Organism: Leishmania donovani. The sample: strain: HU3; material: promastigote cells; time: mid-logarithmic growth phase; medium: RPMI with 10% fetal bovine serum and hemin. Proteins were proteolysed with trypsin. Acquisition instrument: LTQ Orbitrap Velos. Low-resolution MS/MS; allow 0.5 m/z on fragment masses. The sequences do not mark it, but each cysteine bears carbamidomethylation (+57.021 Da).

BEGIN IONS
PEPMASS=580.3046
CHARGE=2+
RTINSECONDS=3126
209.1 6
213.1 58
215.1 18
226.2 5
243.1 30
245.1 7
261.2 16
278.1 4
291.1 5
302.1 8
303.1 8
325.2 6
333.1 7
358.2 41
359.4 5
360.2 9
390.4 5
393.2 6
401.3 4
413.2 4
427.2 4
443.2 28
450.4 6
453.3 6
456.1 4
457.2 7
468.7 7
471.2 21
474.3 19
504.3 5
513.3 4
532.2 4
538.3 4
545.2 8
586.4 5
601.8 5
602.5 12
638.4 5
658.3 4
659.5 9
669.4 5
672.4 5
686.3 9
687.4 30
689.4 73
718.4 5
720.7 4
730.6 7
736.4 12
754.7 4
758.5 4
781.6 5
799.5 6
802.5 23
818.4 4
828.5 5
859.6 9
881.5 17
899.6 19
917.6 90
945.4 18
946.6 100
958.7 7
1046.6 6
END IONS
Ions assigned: 215.1 -> a2, 243.1 -> b2, 261.2 -> y2, 358.2 -> b3, 359.4 -> b3+i, 360.2 -> y3, 443.2 -> a4, 453.3 -> b4-H2O, 457.2 -> y4-NH3, 471.2 -> b4, 474.3 -> y4, 602.5 -> y5, 669.4 -> b6-NH3, 672.4 -> y6-NH3, 686.3 -> b6, 689.4 -> y6, 802.5 -> y7, 881.5 -> b8-H2O, 899.6 -> b8, 917.6 -> y8, 1046.6 -> y9
Candidates, best first:
* LEDLSQNVNK [99%]
Modifications: none
Calculated mass: 1158.5881 Da
Intensity explained: 52%
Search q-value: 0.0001
Measured neutral mass: 1158.595 Da